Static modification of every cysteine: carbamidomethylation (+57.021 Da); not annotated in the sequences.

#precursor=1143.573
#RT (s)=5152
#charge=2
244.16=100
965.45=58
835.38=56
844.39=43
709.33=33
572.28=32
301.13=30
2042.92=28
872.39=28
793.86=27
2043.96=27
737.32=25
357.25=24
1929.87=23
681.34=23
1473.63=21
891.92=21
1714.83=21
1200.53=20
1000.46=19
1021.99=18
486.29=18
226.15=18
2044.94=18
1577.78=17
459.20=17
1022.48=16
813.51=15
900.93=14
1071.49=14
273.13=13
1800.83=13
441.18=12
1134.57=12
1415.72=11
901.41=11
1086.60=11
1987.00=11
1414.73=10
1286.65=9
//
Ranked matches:
1) HYSALHYQAEGTDLTIELPK [very strong, 99%]
PTMs: none; Molecular formula: C103H156N26O33; Share of listed intensity explained: 87%; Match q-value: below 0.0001; Taxon: Bacillus atrophaeus; Precursor neutral mass: 2285.131 Da
Assigned peaks:
y2-H2O	226.15
y2	244.16
a2	273.13
b2	301.13
y3	357.25
b4-H2O	441.18
b4	459.20
y4	486.29
b5	572.28
a6	681.34
b6	709.33
b13++	737.32
b14++	793.86
y7	813.51
b15-H2O++	835.38
b15++	844.39
b7	872.39
b16-H2O++	891.92
b16++	900.93
b17++	965.45
b8	1000.46
b18++	1021.99
b9	1071.49
y10	1086.60
precursor-H2O++	1134.57
b10	1200.53
y13	1414.73
y13 13C	1415.72
b13	1473.63
y14	1577.78
y15	1714.83
b16	1800.83
b17	1929.87

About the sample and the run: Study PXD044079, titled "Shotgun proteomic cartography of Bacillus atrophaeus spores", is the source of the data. In terms of species, the sample is from Bacillus atrophaeus ATCC 9372. Sample conditions: strain: ATCC 9372; material: spores; extract: SDS-PAGE single band, trypsin digest. The digesting enzyme was trypsin. The data come from Q Exactive HF.